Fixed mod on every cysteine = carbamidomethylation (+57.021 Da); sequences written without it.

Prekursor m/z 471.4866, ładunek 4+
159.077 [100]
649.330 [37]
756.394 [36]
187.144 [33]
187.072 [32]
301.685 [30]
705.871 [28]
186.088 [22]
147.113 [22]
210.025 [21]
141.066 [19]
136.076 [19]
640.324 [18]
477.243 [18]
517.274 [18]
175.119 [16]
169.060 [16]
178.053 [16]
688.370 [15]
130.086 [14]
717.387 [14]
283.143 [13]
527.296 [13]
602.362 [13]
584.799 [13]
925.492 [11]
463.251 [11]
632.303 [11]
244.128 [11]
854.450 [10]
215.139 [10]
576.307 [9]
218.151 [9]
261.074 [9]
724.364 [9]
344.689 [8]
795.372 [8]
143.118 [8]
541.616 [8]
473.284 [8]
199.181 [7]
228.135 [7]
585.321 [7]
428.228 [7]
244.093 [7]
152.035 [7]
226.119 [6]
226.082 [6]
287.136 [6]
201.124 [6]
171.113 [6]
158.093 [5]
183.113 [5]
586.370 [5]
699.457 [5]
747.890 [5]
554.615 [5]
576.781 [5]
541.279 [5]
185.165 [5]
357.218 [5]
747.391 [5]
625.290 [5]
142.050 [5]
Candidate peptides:
1. DAGQTIEDKAHDVREAK: 0.99
Mods: none | Monoisotopic mass: 1881.9181 Da | Precursor error: -0.4 ppm | Intensity explained: 62% | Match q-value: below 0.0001 | Protein match: Oleosin 5 (At3g01570, Q9SS98) | Protein positions: 145-161 | Protein's organism: Arabidopsis thaliana | Precursor neutral mass: 1881.917 Da | Residues the ladder does not order: D1-A2, V13-E15
Fragment ions:
130.086,y1-NH3+
147.113,y1+
158.093,internal GQ-CO
159.077,a2+
169.060,b2-H2O+
186.088,internal GQ
187.072,b2+
187.144,internal TI-CO
201.124,y2-NH3+
215.139,internal TI
218.151,y2+
226.082,b3-H2O+
244.093,b3+
244.128,internal DK
287.136,internal GQT
301.685,y5++
463.251,y8++
527.296,y9++
584.799,y10++
602.362,y5+
640.324,y11-H2O++
649.330,y11++
705.871,y12++
717.387,y6+
747.391,y13-H2O++
747.890,y13-NH3++
756.394,y13++
854.450,y7+
925.492,y8+

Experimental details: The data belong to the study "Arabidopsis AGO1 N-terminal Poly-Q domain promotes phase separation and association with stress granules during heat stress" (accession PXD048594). The sample was sourced from Arabidopsis thaliana. Sample details: material: seedlings, GFP immunoprecipitate. For digestion, trypsin was used. Source instrument: Q Exactive Plus.